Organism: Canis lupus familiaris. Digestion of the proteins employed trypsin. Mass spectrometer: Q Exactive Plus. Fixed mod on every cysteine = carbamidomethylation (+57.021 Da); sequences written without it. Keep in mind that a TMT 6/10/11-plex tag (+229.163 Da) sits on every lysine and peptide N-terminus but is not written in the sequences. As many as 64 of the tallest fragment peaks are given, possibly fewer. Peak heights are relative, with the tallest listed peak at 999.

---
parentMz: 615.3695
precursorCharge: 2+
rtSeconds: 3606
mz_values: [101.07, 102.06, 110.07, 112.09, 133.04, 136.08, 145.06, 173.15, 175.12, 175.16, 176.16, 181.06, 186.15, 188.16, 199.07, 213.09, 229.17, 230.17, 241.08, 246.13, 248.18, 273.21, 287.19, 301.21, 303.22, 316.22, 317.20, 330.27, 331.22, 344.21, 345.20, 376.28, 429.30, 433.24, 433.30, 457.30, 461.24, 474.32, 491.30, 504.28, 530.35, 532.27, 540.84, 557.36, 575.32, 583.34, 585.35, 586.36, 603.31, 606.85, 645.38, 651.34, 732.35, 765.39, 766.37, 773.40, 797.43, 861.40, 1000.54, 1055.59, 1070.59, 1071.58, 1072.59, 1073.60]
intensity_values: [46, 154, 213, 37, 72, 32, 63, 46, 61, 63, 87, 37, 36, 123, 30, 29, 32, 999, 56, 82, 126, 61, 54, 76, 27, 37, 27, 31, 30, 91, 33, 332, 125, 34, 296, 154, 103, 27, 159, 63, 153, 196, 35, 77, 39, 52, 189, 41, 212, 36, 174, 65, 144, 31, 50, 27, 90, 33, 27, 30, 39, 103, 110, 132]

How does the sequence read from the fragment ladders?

The precursor, m/z 615.3695 with charge state 2+, has neutral mass 1228.724 Da.

The y series is read from the C-terminus and starts from water plus a proton (19.018):
y1 376.28: +357.26 = K(+229.16)
y2 433.30: +57.02 = G
y4 645.38: +212.08 = a gap that may be D + P (this step gives no order)
What remains between the final y ion and the whole peptide (MH+)? 584.35 = an unread stretch

Take a proton (1.007) as the start and read the b series from the N-terminus:
b1 287.19: +286.18 = G with the terminal +229.16
b2 344.21: +57.02 = G
b3 457.30: +113.09 = L/I
b4 585.35: +128.05 = Q
b6 797.43: +212.08 = a gap that may be D + P (this step gives no order)
From the last b ion up to MH+ less water: 414.29 = a gap that may be G + K(+229.16) (this step gives no order)

Sequence with mass gaps: GGLQ[212.08 Da]GK. Any L could be I.

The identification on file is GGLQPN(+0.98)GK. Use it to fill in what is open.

212.08: PN(+0.98), 212.080 by calculation
Peptide mass: 1228.718 Da (calculated).

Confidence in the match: 98%
Peak labels: cleaved tag at 230.17; y1 at 376.28; y2 at 433.30; b4 at 585.35; y4 at 645.38; b3 at 457.30; a3 at 429.30; b2 at 344.21; b6 at 797.43; a4 at 557.36; b1 at 287.19; immonium Q at 101.07; a2 at 316.22; parent-NH3^2 at 606.85